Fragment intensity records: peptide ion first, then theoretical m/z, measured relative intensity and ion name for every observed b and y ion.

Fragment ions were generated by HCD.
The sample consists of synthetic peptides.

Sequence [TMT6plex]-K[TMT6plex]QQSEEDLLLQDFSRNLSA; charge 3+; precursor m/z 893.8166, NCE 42
177.087 1 y_2
294.218 4 b_1^2
358.247 5 b_2^2
422.276 9 b_3^2
465.792 5 b_4^2
530.314 12 b_5^2
587.428 6 b_1
594.835 11 b_6^2
647.347 3 y_6
652.348 100 b_7^2
708.890 18 b_8^2
715.487 2 b_2
765.432 7 b_9^2
794.416 20 y_7
821.974 1 b_10^2
843.545 2 b_3
909.442 6 y_8
943.517 2 b_12^2
1037.501 6 y_9
1059.620 1 b_5
1150.585 9 y_10
1263.669 4 y_11
1303.689 7 b_7
1376.753 3 y_12
1416.773 1 b_8

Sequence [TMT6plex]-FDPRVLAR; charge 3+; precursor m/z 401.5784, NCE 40
175.119 52 y_1
246.156 8 y_2
307.708 10 y_5^2
356.235 100 y_6^2
359.240 18 y_3
377.239 33 b_1
458.309 46 y_4
492.266 97 b_2

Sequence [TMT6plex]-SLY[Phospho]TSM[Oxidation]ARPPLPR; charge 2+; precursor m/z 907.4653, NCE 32
175.119 14 y_1
272.172 59 y_2
317.202 30 b_1
430.286 23 b_2
482.309 2 y_4
579.361 100 y_5
618.288 3 b_8^2
673.316 18 b_3
735.462 13 y_6
749.368 7 y_12^2
771.883 6 b_11^2
774.364 9 b_4
806.500 15 y_7
820.409 7 b_12^2
861.396 8 b_5
1040.567 4 y_9
1079.468 3 b_7
1141.615 6 y_10
1235.569 19 b_8
1384.644 4 y_11
1542.759 4 b_11

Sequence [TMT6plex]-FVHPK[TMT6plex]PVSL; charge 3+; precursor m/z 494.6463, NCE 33
110.071 24 immonium H
132.102 2 y_1
219.134 10 y_2
307.187 21 b_3^2
318.202 2 y_3
355.713 2 b_4^2
377.239 13 b_1
415.255 33 y_4
435.287 18 y_6^2
476.307 49 b_2
503.816 2 y_7^2
534.342 100 b_5^2
613.366 34 b_3
632.403 1 b_7^2
772.513 3 y_5
869.566 8 y_6